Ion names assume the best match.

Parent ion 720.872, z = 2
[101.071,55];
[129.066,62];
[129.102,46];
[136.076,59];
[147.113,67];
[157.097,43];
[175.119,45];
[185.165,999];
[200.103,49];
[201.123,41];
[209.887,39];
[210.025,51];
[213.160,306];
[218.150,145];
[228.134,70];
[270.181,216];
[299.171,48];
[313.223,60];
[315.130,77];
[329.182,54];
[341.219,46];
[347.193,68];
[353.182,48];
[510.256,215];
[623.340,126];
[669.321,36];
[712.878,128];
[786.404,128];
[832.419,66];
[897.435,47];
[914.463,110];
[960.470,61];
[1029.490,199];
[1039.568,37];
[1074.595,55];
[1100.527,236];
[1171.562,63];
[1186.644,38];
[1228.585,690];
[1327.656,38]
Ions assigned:
101.071 Imm-Q
129.066 internal-GA
129.102 y1-H2O
136.076 Imm-Y
147.113 y1
157.097 internal-VG
185.165 a2
200.103 internal-GAA
201.123 y2-NH3
213.160 b2
218.150 y2
228.134 internal-VGA
270.181 b3
299.171 internal-VGAA
313.223 a4
315.130 internal-ADQ
329.182 y3-H2O
341.219 b4
347.193 y3
510.256 y4
623.340 y5
786.404 y6
897.435 y7-NH3
914.463 y7
1029.490 y8
1100.527 y9
1171.562 y10
1228.585 y11
1327.656 y12
Sequences that fit:
#1 LVGAADQYLYEAK [high, 99%]
Chemical formula: C66H101N15O21
Backbone bonds with an ion: 12 of 12
Protein: Regulatory components of sensory transduction system (slr1760, P73036)

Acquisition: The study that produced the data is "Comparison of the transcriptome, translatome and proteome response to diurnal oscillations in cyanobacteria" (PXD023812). Organism: Synechocystis sp. PCC 6803 substr. GT-I. Recorded for this sample: strain: PCC 6803 substrain GT-I; material: cells; medium: BG-11; setting: turbidostat photobioreactor, artificial day-night light regime, 7% CO2. Proteins were cut into peptides with trypsin. Instrument and fragmentation method: Q Exactive HF, HCD.